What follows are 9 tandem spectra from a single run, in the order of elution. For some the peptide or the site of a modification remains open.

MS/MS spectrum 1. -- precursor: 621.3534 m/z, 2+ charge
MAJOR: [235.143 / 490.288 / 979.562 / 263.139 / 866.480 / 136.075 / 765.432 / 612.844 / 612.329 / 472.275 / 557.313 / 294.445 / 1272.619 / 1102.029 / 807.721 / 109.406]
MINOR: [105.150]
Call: YVLTHRPLDK [highly likely, 90%]
Calculated mass: 1240.6928 Da
Backbone bonds with an ion: 4 of 9
Order not fixed by the main ion series: Y1-V2, H5-R6, P7-K10
Peak annotations: 235.143 is a2, 490.288 is y8++, 979.562 is y8, 263.139 is b2, 866.480 is y7, 136.075 is imm(Y), 765.432 is y6, 612.844 is p-NH3++, 472.275 is y4

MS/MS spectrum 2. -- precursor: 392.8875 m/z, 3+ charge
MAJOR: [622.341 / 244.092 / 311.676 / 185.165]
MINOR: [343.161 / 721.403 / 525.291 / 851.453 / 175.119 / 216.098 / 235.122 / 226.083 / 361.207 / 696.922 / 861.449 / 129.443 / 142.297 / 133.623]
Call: IVNEVPHVNR [highly likely, 90%]
Calculated mass: 1175.6411 Da
Backbone bonds with an ion: 4 of 9
Order not fixed by the main ion series: I1-E4, H7-N9
Peak annotations: 622.341 is y5, 244.092 is internal NE, 311.676 is y5++, 185.165 is a2, 343.161 is internal VNE, 721.403 is y6, 525.291 is y4, 175.119 is y1, 216.098 is internal NE-CO, 226.083 is internal NE-H2O, 361.207 is y6++

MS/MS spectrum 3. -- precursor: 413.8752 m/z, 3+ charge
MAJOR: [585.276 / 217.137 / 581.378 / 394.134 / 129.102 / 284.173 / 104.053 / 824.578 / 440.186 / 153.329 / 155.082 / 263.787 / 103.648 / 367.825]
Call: EANNIIWDHK [about even, 60%] / anything else [about even, 40%]
Peak annotations: 585.276 is y4, 129.102 is y1-H2O, 284.173 is y2

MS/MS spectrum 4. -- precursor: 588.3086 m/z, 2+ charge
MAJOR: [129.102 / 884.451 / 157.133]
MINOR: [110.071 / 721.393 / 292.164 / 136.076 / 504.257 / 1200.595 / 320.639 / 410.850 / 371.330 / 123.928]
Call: YKYGLFEQK [highly likely, 90%]
Calculated mass: 1174.6023 Da
Backbone bonds with an ion: 2 of 8
Order not fixed by the main ion series: Y1-K2, G4-K9
Peak annotations: 129.102 is y1-H2O, 884.451 is y7, 721.393 is y6, 292.164 is b2, 136.076 is imm(Y)

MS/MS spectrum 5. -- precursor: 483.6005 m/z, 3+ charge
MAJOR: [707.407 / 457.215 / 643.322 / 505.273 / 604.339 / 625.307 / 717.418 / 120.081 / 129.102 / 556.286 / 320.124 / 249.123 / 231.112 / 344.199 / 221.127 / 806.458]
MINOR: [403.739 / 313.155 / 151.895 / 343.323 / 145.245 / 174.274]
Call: RQGDVSVGDFLKK [highly likely, 90%]
Calculated mass: 1447.7783 Da
Backbone bonds with an ion: 4 of 12
Order not fixed by the main ion series: R1-D4, G8-K13
Peak annotations: 707.407 is y6, 457.215 is b4, 643.322 is b6, 625.307 is b6-H2O, 120.081 is imm(F), 129.102 is y1-H2O, 556.286 is b5, 320.124 is internal GDF, 403.739 is y7++, 313.155 is b6-H2O++

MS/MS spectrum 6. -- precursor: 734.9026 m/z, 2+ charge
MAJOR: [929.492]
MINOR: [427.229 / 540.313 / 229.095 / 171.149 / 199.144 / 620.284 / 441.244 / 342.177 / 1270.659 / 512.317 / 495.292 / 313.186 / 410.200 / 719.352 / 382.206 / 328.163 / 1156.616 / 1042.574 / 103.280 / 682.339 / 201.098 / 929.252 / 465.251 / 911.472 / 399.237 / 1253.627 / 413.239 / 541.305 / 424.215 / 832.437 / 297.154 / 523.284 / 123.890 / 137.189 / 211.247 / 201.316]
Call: VVNNIPLVNEETK [almost certain, 99%]
Calculated mass: 1467.7933 Da
Backbone bonds with an ion: 7 of 12
Order not fixed by the main ion series: N9-K13
Peak annotations: 929.492 is y8, 427.229 is b4, 540.313 is b5, 171.149 is a2, 199.144 is b2, 620.284 is y5, 441.244 is internal VNNI, 342.177 is internal NNI, 1270.659 is y11, 512.317 is a5, 313.186 is b3, 410.200 is b4-NH3, 719.352 is y6, 328.163 is internal VNN, 1156.616 is y10, 1042.574 is y9, 682.339 is internal PLVNEE, 465.251 is y8++, 911.472 is y8-H2O, 399.237 is a4, 1253.627 is y11-NH3, 832.437 is y7, 523.284 is b5-NH3

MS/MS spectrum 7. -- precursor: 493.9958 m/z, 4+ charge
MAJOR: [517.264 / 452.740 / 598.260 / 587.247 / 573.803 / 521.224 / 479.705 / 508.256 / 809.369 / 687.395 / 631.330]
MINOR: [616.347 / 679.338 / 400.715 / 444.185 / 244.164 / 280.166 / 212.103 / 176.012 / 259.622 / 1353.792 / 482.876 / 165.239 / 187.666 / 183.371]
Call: EREHGDYATNIAMQLPK [highly likely, 90%]
Calculated mass: 1971.9473 Da
Backbone bonds with an ion: 5 of 16
Order not fixed by the main ion series: E1-Y7, T9-N10, I11-A12, M13-L15, P16-K17
Peak annotations: 587.247 is b10++, 521.224 is b9-H2O++, 479.705 is b8++, 616.347 is y5, 444.185 is b7++, 244.164 is y2

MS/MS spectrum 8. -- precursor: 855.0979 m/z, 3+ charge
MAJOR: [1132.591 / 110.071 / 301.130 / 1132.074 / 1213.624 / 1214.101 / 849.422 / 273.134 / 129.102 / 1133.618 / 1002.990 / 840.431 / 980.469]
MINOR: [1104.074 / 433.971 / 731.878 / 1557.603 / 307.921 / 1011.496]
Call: HYGALQGLNKAETAEKYGEEQVK [about even, 60%] / anything else [about even, 40%]
Peak annotations: 110.071 is imm(H), 301.130 is b2, 1132.074 is y21++, 1213.624 is y22++, 849.422 is p-NH3+++, 273.134 is a2, 129.102 is y1-H2O, 1002.990 is y18-NH3++, 840.431 is b8, 1011.496 is y18++

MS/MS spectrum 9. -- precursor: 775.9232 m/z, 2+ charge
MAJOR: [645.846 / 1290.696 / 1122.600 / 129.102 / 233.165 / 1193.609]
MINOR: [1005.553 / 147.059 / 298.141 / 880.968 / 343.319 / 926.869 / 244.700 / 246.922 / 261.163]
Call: FLPAEMVNFNIKK [about even, 60%] / anything else [about even, 40%]
Peak annotations: 645.846 is y11++, 1290.696 is y11, 1122.600 is y9, 129.102 is y1-H2O, 233.165 is a2, 298.141 is internal PAE, 261.163 is b2

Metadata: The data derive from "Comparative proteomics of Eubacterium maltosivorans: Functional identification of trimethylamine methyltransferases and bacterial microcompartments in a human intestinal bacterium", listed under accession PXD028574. Species: Eubacterium maltosivorans. Sample details: material: cells; medium: basal medium with 2.5 g/L peptone and 2.5 g/L yeast extract; time: late exponential phase. Peptides were generated by digestion with trypsin. The peptide ions were fragmented by HCD; the mass spectrometer was Orbitrap Exploris 480.